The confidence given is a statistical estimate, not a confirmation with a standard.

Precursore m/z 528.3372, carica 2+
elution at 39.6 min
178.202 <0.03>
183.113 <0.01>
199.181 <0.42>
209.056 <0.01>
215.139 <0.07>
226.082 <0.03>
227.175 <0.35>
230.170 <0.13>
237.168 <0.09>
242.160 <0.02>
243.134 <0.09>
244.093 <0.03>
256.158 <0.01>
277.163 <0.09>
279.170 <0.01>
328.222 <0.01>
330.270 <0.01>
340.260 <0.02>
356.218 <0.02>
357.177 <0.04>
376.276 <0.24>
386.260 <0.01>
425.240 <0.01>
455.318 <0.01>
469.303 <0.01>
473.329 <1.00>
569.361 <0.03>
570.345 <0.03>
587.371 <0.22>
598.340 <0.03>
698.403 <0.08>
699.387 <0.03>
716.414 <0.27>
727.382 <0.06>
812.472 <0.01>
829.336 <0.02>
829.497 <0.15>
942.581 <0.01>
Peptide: ILIENPK[TMT6plex] (prob. 0.70); or LLLENPK[TMT6plex] (prob. 0.30)
Mass alone cannot separate the I and L versions.
Precursor neutral mass: 1054.660 Da
Ions assigned (best match):
y1+ +K[TMT6plex]: 376.276
y2+ +P: 473.329
y3+ +N: 587.371
y4+ +E: 716.414
y5+ +I: 829.497
y6+ +L: 942.581
b2+ +IL: 227.175
b3+ +I: 340.260
b4+ +E: 469.303
y2-H2O+: 455.318
y3-H2O+: 569.361
y3-NH3+: 570.345
y4-H2O+: 698.403
y4-NH3+: 699.387
y5-NH3+: 812.472
a2+: 199.181
internal IE-CO: 215.139
internal EN-H2O: 226.082
internal IE: 243.134
internal EN: 244.093
internal LIE: 356.218
internal IEN: 357.177
cleaved tag: 230.170

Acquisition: The sample was sourced from Mus musculus. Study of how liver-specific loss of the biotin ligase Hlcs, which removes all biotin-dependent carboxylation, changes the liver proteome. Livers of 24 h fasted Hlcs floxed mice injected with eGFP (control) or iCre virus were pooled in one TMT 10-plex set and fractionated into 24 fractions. Recorded for this sample: run type: fraction series; material: liver; genotype: Hlcs floxed; time: 24 h fasted; tmt mix: eGFP-injected control and iCre-injected Hlcs liver knockout; fraction: 13. Proteins were digested with trypsin. Tandem mass spectra were obtained on Orbitrap Fusion Lumos by means of HCD fragmentation.